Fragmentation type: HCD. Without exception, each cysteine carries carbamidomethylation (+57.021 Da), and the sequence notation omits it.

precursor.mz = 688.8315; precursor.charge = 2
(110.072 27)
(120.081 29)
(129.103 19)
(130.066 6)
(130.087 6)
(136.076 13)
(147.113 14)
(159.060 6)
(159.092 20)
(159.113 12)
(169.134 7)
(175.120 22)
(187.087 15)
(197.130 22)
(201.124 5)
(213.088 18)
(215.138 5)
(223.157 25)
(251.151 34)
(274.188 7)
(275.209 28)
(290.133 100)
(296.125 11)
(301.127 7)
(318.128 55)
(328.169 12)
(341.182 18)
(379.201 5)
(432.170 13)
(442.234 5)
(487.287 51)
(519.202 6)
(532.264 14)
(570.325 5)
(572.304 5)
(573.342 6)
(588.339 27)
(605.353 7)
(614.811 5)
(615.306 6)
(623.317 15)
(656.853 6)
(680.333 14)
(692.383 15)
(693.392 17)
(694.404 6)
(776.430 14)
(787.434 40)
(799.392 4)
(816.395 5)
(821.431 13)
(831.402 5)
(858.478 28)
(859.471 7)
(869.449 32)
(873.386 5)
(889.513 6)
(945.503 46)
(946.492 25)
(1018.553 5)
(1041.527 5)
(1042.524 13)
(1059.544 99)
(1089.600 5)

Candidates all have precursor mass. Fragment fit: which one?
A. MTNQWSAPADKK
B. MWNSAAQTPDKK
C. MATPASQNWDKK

The answer is B, MWNSAAQTPDKK. The b and y ion matches total 3 for A, 12 for B and 3 for C.

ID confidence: fairly confident, 90%
Identified fragments: y1-H2O at 129.103 | y1-NH3 at 130.087 | y1 at 147.113 | W immonium at 159.092 | PD internal at 213.088 | y2 at 275.209 | a2 at 290.133 | b2 at 318.128 | PDK internal at 341.182 | b3 at 432.170 | TPDK internal at 442.234 | y4 at 487.287 | b4 at 519.202 | y5-H2O at 570.325 | y5 at 588.339 | y11-NH3 2+ at 614.811 | y11 2+ at 623.317 | precursor-NH3 2+ at 680.333 | y7 at 787.434 | y8 at 858.478 | y9 at 945.503 | y10-H2O at 1041.527 | y10-NH3 at 1042.524 | y10 at 1059.544